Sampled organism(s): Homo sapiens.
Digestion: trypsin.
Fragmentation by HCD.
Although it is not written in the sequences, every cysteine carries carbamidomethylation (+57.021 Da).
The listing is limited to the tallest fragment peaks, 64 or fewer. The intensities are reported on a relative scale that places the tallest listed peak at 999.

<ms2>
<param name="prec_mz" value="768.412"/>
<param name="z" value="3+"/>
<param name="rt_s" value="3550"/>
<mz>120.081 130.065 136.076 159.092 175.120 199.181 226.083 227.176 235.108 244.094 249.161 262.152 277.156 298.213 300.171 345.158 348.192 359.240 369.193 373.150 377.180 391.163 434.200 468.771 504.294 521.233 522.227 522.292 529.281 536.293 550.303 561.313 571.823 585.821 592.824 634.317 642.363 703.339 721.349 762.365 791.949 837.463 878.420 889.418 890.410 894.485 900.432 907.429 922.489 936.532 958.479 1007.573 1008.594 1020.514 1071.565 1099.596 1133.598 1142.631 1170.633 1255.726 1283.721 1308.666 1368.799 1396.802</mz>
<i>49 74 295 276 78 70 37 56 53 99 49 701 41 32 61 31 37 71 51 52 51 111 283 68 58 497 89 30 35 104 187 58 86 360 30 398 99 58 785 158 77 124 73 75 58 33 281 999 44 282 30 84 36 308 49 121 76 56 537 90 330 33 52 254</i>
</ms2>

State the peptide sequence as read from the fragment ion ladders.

The neutral mass calculated from the precursor m/z 768.412 and charge 3+ is 2302.214 Da.

y ions, from the C-terminus, starting at water plus a proton (19.018):
y1 175.120: +156.102 = R
y2 262.152: +87.032 = S
y3 377.180: +115.028 = D
y4 434.200: +57.020 = G
y5 521.233: +87.033 = S
y6 634.317: +113.084 = L/I
y7 721.349: +87.032 = S
y8 907.429: +186.080 = W
y9 1020.514: +113.085 = L/I
y10 1133.598: +113.084 = L/I
How far from the last y ion to MH+? 1169.62 = a stretch of undetermined residues

With a proton (1.007) as the starting point, the b ladder from the N-terminus reads:
b2 277.156: +276.149 = a mass that would fit L/I + Y
b4 561.313: +284.157 = a mass that would fit Q + R
b6 837.463: +276.150 = a mass that would fit L/I + Y
b7 936.532: +99.069 = V
b8 1099.596: +163.064 = Y
b9 1170.633: +71.037 = A
b10 1283.721: +113.088 = L/I
b11 1396.802: +113.081 = L/I

Sequence with mass gaps: (276.149 Da)(284.157 Da)(276.150 Da)VYALLWSLSGDSR. Each L may be isoleucine.

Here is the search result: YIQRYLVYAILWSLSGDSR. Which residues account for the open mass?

- YI: calculated 276.147, observed 276.149
- QR: calculated 284.160, observed 284.157
- YL: calculated 276.147, observed 276.150
The peptide's calculated mass is 2302.211 Da.

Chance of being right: 99%
Annotation:
mz,ion
136.076,immonium Y
159.092,immonium W
175.120,y1
235.108,YA internal
249.161,a2
262.152,y2
277.156,b2
300.171,LW internal
348.192,YAI internal
377.180,y3
434.200,y4
468.771,b7(2+)
521.233,y5
550.303,b8(2+)
561.313,b4
585.821,b9(2+)
634.317,y6
642.363,b10(2+)
703.339,y7-H2O
721.349,y7
791.949,b12(2+)
837.463,b6
889.418,y8-H2O
890.410,y8-NH3
907.429,y8
936.532,b7
1020.514,y9
1099.596,b8
1133.598,y10
1142.631,a9
1170.633,b9
1255.726,a10
1283.721,b10
1368.799,a11
1396.802,b11
Looks chimeric with: LLAESVTEVEIFGK, 2+, precursor 767.92. Ions: b2 227.176, b3 298.213, y8 922.489, b10 1071.565, y12 1308.666